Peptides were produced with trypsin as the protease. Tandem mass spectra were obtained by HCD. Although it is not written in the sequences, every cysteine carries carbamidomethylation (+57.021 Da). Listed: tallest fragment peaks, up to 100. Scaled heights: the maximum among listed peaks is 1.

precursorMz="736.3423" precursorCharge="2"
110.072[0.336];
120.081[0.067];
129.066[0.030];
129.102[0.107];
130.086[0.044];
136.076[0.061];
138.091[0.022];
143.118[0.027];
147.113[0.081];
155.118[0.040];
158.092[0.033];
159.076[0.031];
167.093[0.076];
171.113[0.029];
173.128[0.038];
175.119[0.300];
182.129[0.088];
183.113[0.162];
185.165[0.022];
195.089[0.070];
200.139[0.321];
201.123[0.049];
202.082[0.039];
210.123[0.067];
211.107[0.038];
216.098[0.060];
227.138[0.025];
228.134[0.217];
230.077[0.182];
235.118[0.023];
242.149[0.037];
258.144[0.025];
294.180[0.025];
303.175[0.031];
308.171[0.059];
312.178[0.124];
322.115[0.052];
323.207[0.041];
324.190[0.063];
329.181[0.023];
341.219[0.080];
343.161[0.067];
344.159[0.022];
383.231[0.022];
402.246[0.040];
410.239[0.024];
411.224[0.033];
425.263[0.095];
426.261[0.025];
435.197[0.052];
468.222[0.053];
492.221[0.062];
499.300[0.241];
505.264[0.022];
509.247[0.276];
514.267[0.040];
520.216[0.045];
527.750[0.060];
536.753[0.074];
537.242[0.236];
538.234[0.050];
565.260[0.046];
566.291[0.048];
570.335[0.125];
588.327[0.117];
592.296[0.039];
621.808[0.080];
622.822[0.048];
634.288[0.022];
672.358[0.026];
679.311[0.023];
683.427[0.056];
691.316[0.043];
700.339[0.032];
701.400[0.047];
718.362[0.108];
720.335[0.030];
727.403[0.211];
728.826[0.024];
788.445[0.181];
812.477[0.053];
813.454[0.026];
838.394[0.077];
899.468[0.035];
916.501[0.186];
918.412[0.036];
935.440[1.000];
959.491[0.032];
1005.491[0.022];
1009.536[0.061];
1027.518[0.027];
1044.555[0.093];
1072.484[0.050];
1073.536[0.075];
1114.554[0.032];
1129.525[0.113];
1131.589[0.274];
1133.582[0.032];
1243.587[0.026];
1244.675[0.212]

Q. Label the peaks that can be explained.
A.
* 175.119 = y1+
* 402.246 = y3+
* 691.316 = y5+
* 838.394 = y6+
* 935.440 = y7+
* 468.222 = y7++
* 1072.484 = y8+
* 536.753 = y8++
* 1129.525 = y9+
* 565.260 = y9++
* 621.808 = y10++
* 679.311 = y11++
* 230.077 = b2+
* 343.161 = b3+
* 537.242 = b5+
* 634.288 = b6+
* 158.092 = y1-NH3+
* 514.267 = y4-NH3+
* 918.412 = y7-NH3+
* 527.750 = y8-H2O++
* 520.216 = b5-NH3+
* 202.082 = a2+
* 509.247 = a5+
* 308.171 = int(LGH)
* 110.072 = immonium H
* 120.081 = immonium F

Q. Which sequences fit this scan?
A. NDLGHPFCENLR (near certain)
Likely also present: QVLSQQSLYLHR (2+), giving b2+ 228.134, y2+ 312.178, b3+ 341.219, y3+ 425.263, y4+ 588.327, y6+ 788.445, y7+ 916.501, y8+ 1044.555, y9+ 1131.589, y10+ 1244.675